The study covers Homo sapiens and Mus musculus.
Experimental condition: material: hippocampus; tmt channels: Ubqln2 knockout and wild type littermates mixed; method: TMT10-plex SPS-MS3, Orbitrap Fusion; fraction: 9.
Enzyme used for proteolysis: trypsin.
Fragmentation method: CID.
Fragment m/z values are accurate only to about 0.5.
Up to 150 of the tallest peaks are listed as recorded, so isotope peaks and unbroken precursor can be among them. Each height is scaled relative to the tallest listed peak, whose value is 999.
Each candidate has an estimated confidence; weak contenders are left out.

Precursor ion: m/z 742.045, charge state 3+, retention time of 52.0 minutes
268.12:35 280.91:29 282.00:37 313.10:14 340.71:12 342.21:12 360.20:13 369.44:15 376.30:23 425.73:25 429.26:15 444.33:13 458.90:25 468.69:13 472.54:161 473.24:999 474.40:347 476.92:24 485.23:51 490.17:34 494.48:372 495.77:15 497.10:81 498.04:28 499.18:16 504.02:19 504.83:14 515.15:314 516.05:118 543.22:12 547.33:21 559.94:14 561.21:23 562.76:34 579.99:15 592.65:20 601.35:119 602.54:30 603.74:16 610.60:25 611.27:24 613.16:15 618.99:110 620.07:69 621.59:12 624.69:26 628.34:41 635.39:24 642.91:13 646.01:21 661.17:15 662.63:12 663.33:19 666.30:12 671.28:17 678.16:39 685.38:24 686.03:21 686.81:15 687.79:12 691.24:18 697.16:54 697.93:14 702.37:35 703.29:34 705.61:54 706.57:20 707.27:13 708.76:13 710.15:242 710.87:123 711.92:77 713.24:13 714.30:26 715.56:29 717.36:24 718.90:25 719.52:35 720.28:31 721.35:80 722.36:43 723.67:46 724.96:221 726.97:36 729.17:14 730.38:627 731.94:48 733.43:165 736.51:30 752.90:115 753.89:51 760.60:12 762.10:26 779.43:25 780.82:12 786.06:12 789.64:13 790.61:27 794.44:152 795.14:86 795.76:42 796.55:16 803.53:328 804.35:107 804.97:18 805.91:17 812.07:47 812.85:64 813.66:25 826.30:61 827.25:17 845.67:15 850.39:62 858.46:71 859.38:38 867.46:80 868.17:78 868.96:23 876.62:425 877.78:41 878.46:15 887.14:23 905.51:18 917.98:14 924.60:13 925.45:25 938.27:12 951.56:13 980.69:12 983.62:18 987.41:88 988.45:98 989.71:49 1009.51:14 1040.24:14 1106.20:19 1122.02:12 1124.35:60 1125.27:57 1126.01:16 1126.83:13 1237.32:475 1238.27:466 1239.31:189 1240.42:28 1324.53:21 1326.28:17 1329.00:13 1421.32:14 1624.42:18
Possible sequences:
* [TMT6plex]-TQSSSC[Carbamidomethyl]EDLPSTTQPK[TMT6plex] 99%
PTMs: a TMT 6/10/11-plex tag on the N-terminus, carbamidomethylation on C6 and a TMT 6/10/11-plex tag on K16 | Backbone bonds with an ion: 6 of 15 | Precursor neutral mass: 2223.113 Da | Residues the ladder does not order: T1-D8, P10-S11
Marked peaks: 473.24 = y2, 1237.32 = b9, 1238.27 = b9 13C, 876.62 = b14²⁺, 494.48 = y7²⁺, 474.40 = y2 13C, 803.53 = y5, 601.35 = y3, 752.90 = y11²⁺ or b12-H2O²⁺, 618.99 = b9²⁺, 804.35 = y5 13C, 987.41 = y7, 1124.35 = b8, 562.76 = b8²⁺, 602.54 = y3 13C, 685.38 = y4-NH3, 376.30 = y1